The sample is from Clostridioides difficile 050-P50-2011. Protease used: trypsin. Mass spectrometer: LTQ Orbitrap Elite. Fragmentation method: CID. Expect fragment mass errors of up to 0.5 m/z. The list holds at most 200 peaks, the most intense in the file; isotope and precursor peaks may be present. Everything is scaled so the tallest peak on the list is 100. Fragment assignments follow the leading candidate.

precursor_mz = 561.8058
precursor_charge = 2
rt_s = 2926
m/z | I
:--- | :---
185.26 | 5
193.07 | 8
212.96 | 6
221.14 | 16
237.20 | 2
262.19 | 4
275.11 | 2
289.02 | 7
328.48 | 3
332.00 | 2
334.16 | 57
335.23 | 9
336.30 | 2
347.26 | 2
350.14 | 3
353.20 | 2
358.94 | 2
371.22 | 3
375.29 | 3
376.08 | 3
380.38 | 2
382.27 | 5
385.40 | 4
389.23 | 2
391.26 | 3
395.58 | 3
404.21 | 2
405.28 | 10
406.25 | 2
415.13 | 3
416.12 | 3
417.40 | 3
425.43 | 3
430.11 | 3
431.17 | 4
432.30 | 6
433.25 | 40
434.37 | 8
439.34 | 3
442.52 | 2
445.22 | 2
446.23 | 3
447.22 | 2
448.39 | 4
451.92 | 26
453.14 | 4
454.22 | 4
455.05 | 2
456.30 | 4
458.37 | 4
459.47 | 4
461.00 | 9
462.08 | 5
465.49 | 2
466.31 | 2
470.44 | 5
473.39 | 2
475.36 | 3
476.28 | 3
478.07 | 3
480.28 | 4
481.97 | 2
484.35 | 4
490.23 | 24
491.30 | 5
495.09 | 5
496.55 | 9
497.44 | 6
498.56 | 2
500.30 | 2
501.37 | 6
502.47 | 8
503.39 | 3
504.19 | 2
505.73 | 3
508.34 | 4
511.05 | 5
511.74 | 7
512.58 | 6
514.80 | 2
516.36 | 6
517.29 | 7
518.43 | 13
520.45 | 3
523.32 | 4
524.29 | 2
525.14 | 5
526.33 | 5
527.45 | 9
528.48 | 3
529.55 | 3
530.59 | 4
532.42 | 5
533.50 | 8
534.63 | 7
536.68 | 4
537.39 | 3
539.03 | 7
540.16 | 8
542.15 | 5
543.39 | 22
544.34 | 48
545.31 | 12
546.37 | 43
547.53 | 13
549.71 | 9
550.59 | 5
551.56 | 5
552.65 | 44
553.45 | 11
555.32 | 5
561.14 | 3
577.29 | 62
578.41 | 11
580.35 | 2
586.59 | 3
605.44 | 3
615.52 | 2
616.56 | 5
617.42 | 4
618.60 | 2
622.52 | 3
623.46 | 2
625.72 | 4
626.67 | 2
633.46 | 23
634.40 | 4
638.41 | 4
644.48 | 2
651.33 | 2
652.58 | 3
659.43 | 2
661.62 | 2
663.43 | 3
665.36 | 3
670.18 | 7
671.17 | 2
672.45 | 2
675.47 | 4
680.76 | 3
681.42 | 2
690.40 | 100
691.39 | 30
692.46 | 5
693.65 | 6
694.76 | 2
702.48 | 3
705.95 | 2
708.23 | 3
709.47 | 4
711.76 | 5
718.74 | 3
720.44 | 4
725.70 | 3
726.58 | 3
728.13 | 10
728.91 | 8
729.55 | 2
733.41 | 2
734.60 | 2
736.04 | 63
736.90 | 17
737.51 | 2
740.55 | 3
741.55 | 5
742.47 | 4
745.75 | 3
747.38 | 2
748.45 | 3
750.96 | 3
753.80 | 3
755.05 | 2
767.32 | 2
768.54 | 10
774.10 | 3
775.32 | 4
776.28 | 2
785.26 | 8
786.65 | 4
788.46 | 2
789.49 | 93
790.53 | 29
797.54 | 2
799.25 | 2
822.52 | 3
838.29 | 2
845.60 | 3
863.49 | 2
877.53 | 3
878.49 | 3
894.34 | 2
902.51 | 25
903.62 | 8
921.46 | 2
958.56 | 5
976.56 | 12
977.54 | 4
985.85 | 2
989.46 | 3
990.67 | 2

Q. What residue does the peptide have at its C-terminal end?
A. Lysine, symbol K.

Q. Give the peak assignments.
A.
- 221.14: b2
- 334.16: b3
- 375.29: y3
- 405.28: a4
- 433.25: b4
- 434.37: b4 13C
- 451.92: y8^2+
- 490.23: y4
- 491.30: y4 13C
- 533.50: y9^2+
- 546.37: b5
- 547.53: b5 13C
- 552.65: prec-H2O^2+
- 577.29: y5
- 578.41: y5 13C
- 633.46: b6
- 634.40: b6 13C
- 690.40: y6
- 691.39: y6 13C
- 748.45: b7
- 789.49: y7
- 790.53: y7 13C
- 877.53: b8
- 902.51: y8
- 903.62: y8 13C
- 976.56: b9
- 977.54: b9 13C

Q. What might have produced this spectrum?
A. GYIVISDEVK
How sure: 0.99

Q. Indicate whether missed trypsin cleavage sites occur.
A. None present.

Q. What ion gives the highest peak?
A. The ion at m/z 690.40 is y6, corresponding to the last 6 residues (ISDEVK), charge 1+.

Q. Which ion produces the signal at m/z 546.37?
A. That's b5 at m/z 546.37, in other words the first 5 residues (GYIVI), charge 1+.